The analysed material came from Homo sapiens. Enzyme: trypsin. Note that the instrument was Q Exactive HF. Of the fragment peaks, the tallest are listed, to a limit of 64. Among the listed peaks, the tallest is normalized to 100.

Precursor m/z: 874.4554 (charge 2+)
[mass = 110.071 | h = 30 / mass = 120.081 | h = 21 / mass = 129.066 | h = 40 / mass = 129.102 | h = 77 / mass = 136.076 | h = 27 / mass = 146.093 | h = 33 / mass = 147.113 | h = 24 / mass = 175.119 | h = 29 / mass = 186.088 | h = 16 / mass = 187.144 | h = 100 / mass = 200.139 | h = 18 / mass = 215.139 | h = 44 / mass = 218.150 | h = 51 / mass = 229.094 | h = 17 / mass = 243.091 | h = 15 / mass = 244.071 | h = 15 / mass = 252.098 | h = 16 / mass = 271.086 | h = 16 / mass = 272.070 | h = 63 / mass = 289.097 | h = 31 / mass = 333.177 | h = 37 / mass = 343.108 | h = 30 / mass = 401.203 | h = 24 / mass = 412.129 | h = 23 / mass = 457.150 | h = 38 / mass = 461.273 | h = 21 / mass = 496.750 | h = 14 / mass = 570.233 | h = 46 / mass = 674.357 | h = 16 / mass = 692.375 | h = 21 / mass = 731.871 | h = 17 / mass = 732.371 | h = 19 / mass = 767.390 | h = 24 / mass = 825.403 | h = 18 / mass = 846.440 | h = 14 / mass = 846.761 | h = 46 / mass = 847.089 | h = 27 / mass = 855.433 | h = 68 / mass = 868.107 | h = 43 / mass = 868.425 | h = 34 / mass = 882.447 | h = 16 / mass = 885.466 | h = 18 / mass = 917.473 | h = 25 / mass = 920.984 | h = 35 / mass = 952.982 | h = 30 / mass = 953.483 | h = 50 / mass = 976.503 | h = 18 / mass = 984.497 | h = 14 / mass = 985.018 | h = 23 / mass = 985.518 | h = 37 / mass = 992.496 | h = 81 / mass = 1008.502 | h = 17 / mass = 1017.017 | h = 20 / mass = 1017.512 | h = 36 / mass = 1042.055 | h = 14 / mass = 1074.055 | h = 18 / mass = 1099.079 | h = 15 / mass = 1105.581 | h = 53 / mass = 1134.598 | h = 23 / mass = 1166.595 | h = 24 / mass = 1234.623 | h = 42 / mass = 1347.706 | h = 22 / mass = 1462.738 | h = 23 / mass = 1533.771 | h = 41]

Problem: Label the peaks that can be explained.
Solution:
175.119 → y1
692.375 → y5
855.433 → y6
992.496 → y7
496.750 → y7++
1105.581 → y8
1234.623 → y9
1347.706 → y10
674.357 → y10++
1462.738 → y11
731.871 → y11++
1533.771 → y12
767.390 → y12++
215.139 → b2
401.203 → b4
1166.595 → b10-H2O
187.144 → a2
110.071 → immonium H
120.081 → immonium F
136.076 → immonium Y
732.371 → y11++ M+1

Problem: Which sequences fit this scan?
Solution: TIADLELHYQEFIR
Conf.: 0.99

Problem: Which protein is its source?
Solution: Desmoplakin (DSP, P15924), residues 579 to 592.

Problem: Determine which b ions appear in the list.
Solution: b2 and b4.